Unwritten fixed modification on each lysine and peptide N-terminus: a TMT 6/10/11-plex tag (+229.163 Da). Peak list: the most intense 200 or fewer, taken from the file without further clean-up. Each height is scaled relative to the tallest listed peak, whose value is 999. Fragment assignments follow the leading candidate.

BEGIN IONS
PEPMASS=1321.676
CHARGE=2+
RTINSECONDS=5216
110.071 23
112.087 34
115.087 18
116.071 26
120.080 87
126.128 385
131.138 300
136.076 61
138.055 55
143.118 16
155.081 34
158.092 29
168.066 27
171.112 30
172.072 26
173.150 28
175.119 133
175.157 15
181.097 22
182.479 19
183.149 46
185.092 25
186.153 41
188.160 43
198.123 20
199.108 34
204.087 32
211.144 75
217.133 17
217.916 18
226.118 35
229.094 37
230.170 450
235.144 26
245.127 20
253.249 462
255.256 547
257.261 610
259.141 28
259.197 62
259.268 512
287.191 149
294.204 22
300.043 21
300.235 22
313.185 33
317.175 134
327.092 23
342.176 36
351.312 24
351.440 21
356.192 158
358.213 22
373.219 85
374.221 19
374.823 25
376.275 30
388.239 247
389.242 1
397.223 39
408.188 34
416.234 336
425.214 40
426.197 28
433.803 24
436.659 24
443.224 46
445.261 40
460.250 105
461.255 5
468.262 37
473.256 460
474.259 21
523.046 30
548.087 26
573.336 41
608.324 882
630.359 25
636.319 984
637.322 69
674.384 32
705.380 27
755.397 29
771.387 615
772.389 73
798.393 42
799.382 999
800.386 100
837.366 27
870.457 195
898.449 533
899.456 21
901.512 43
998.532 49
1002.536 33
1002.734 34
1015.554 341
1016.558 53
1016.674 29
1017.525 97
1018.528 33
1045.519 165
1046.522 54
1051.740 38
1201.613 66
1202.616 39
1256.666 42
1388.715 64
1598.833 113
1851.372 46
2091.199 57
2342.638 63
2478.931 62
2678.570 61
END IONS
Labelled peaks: 175.119: y1; 373.219: y3; 460.250: y4; 573.336: y5; 674.384: y6; 901.512: y9; 1015.554: y10; 1201.613: y12; 287.191: b1; 416.234: b2; 473.256: b3; 636.319: b4; 799.382: b5; 898.449: b6; 1045.519: b7; 158.092: y1-NH3; 259.141: y2-NH3; 356.192: y3-NH3; 443.224: y4-NH3; 998.532: y10-NH3; 259.197: a1; 388.239: a2; 445.261: a3; 608.324: a4; 771.387: a5; 870.457: a6; 1017.525: a7; 143.118: GI-CO internal; 171.112: GI internal; 172.072: NG internal; 181.097: PT-H2O internal; 183.149: PL-CO internal; 185.092: SP internal; 199.108: PT internal; 211.144: PL internal; 217.133: FP-CO internal; 229.094: NGG internal; 245.127: FP internal; 342.176: NGGI internal; 358.213: FPL internal; 397.223: PLW internal; 468.262: PLWA internal; 112.087: immonium R-NH3; 120.080: immonium F; 136.076: immonium Y; 230.170: cleaved tag; 126.128: reporter; 131.138: reporter; 374.221: y3+i; 389.242: a2+i; 461.255: y4+i; 474.259: b3+i; 637.322: b4+i; 772.389: a5+i; 800.386: b5+i; 899.456: b6+i; 1016.558: y10+i; 1018.528: a7+i; 1046.522: b7+i; 1202.616: y12+i
Plausible peptides:
  GEGYYVFPLWADNGGITLSPTR (near certain)
Modifications: only the fixed ones; Formula: C120[13C]4H181N28[15N]O35; Monoisotopic mass: 2641.3379 Da; Backbone bonds with an ion: 15 of 21; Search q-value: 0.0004; Protein: Uncharacterized protein (KIW84_051073, A0A9D5ADD6); Residues: 41-62; Protein's organism: Pisum sativum

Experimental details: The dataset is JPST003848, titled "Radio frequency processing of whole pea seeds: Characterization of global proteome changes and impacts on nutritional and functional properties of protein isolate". The sample derives from Lathyrus oleraceus subsp. oleraceus. The digest was prepared with trypsin. MS instrument: Q Exactive.